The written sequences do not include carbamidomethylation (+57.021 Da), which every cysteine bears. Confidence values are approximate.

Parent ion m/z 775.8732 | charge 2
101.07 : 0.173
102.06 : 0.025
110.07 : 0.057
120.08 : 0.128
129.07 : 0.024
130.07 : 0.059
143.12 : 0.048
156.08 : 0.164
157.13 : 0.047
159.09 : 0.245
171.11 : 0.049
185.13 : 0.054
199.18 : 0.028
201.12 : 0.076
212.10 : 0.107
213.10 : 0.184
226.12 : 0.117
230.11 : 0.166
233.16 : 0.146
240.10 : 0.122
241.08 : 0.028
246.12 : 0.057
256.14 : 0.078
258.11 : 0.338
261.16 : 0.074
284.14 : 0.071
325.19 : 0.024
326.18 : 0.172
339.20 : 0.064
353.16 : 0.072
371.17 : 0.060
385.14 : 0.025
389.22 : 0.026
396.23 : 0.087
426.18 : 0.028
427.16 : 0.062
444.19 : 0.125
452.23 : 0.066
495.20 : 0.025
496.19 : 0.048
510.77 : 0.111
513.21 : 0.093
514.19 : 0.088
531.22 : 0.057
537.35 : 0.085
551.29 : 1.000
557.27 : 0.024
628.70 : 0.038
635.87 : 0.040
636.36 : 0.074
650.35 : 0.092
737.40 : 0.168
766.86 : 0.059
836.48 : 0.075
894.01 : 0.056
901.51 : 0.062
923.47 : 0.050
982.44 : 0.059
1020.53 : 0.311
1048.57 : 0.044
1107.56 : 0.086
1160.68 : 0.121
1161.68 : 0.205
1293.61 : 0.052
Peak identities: {"156.08": "y1", "213.10": "y2", "326.18": "y3", "551.29": "y5", "737.40": "y7", "923.47": "y8", "1020.53": "y9", "510.77": "y9^2", "1107.56": "y10", "258.11": "b2", "444.19": "b3", "531.22": "b4", "240.10": "b2-H2O", "241.08": "b2-NH3", "426.18": "b3-H2O", "427.16": "b3-NH3", "513.21": "b4-H2O", "514.19": "b4-NH3", "982.44": "b8-H2O", "101.07": "a1", "230.11": "a2", "143.12": "internal-IG-CO", "171.11": "internal-IG", "226.12": "internal-PQ", "256.14": "internal-PW-CO", "284.14": "internal-PW", "325.19": "internal-VPQ", "339.20": "internal-PQI", "353.16": "internal-WSP-H2O", "371.17": "internal-WSP", "396.23": "internal-PQIG", "102.06": "Imm-E", "110.07": "Imm-H", "159.09": "Imm-W"}
First choice: QEWSPWSVPQIGH [0.99]
Formula: C72H99N19O20
Monoisotopic mass: 1549.7314 Da
Mass error: +0.3 ppm
Share of listed intensity explained: 69%
Species: Homo sapiens
Measured neutral mass: 1549.732 Da
Order not fixed by the main ion series: Q1-E2, S7-V8, P9-Q10

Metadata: Material from Homo sapiens was analysed. Conditions of this sample: material: formalin-fixed paraffin-embedded tumor tissue; clinical group: diffuse large B-cell lymphoma; mixed: patient tumor and super-SILAC cell line standard; extract: tryptic peptides, strong anion exchange fractionation. The fragmentation method was HCD.